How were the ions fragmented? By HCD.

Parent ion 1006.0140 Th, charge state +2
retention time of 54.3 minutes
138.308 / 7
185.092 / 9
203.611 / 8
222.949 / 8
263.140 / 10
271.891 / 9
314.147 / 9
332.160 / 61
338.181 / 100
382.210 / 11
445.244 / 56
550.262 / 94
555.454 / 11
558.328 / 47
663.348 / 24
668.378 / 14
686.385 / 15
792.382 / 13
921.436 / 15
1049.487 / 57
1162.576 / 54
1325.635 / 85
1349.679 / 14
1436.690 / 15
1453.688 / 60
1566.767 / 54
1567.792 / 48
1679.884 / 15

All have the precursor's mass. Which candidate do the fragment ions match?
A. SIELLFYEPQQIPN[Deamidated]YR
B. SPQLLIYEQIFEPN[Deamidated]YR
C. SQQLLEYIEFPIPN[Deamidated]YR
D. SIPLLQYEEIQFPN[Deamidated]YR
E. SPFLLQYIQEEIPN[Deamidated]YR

Answer: E (SPFLLQYIQEEIPN[Deamidated]YR). The b and y ion matches total 3 for A, 3 for B, 3 for C, 2 for D and 16 for E.

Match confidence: 99%
Fragment annotation: 338.181 (y2); 550.262 (y4); 1325.635 (y10); 332.160 (b3); 1453.688 (y11); 1049.487 (y8); 445.244 (b4); 1162.576 (y9); 1566.767 (y12); 558.328 (b5); 663.348 (y5); 1679.884 (y13); 1436.690 (y11-NH3); 921.436 (y7); 686.385 (b6); 668.378 (b6-H2O); 792.382 (y6); 314.147 (b3-H2O); 185.092 (b2)